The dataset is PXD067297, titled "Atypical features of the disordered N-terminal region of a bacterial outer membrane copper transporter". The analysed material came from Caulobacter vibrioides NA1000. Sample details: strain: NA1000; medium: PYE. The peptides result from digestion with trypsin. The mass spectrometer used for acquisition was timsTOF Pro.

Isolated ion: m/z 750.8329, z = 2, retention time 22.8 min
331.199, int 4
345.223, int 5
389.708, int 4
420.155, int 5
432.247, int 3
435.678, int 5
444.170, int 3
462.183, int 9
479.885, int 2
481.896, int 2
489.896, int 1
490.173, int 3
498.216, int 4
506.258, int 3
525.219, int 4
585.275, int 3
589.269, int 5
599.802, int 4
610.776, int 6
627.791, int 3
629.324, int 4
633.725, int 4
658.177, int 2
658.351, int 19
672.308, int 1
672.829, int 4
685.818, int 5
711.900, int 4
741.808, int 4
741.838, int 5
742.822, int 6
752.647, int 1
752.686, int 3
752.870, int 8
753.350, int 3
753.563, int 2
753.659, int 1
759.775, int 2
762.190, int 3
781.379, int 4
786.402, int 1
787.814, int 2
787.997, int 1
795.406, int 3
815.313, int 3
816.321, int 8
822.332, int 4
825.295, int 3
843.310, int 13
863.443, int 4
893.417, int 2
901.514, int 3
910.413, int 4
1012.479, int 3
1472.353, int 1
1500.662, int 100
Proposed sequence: MDGWTDHPESVAR - very likely
Modifications: none
Formula: C63H93N19O22S
Cleavages seen: 5 of 12
Organism: Caulobacter vibrioides
Order not fixed by the main ion series: M1-D2, G3-W4, T5-D6, P8-S10, V11-R13
Assignments: 658.35 (y6), 843.31 (b7), 345.22 (y3), 490.17 (b4), 627.79 (y11^2), 815.31 (a7), 825.30 (b7-18), 795.41 (y7)